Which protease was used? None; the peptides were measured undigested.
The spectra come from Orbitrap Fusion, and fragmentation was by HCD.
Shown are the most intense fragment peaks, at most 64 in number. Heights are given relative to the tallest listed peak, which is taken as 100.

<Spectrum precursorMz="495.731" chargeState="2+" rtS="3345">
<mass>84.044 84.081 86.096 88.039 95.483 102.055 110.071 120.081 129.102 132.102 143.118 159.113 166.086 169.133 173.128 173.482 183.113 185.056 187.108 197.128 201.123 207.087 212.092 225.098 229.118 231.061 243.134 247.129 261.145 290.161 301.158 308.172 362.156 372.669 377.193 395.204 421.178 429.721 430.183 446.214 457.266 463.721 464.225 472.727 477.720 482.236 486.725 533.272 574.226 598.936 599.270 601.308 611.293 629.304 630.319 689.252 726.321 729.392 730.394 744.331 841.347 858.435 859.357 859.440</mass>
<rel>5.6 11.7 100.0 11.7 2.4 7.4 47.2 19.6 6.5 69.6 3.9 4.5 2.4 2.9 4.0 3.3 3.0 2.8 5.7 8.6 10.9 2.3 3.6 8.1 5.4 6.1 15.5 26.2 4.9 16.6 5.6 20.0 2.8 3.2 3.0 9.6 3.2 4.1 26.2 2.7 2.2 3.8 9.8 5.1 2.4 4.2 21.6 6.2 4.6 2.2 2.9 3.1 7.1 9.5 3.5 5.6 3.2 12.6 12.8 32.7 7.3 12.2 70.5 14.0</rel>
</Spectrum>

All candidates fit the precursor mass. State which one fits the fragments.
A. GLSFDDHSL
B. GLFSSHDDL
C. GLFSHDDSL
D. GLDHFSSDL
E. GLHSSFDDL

Option E. Matched fragment ions of the b and y series: 3 for A, 8 for B, 3 for C, 6 for D and 11 for E.

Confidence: 0.99
Annotated peaks: imm. L/I at 86.096, imm. D at 88.039, imm. H at 110.071, imm. F at 120.081, y1 at 132.102, a2 at 143.118, int HS-18 at 207.087, int HS at 225.098, y2-18 at 229.118, int DD at 231.061, y2 at 247.129, b3-18 at 290.161, b3 at 308.172, y3 at 362.156, b7(2+) at 372.669, b4-18 at 377.193, b4 at 395.204, b8-18(2+) at 421.178, b8(2+) at 430.183, b5-18 at 464.225, b5 at 482.236, parent-18(2+) at 486.725, a6 at 601.308, b6-18 at 611.293, b6 at 629.304, b7-18 at 726.321, b7 at 744.331, b8-18 at 841.347, b8 at 859.357